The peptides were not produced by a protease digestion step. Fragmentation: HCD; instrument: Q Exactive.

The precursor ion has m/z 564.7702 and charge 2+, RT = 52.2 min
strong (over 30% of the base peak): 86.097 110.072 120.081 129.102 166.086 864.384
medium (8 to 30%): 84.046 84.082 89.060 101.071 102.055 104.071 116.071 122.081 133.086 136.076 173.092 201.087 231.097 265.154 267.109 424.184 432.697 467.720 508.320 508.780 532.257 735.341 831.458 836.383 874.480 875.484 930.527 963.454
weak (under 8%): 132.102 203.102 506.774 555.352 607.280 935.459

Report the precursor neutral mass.
1127.526 Da, where the mass equals 2 times (m/z − 1.00728).

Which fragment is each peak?
mz,ion
101.071,imm(Q)
102.055,imm(E)
120.081,imm(F)
136.076,imm(Y)
166.086,y1
173.092,a2
201.087,b2
265.154,y2
424.184,b7-NH3²⁺
432.697,b7²⁺
607.280,b5
735.341,b6
864.384,b7
935.459,a8
963.454,b8

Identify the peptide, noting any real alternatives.
* AERYSQEVF (99%)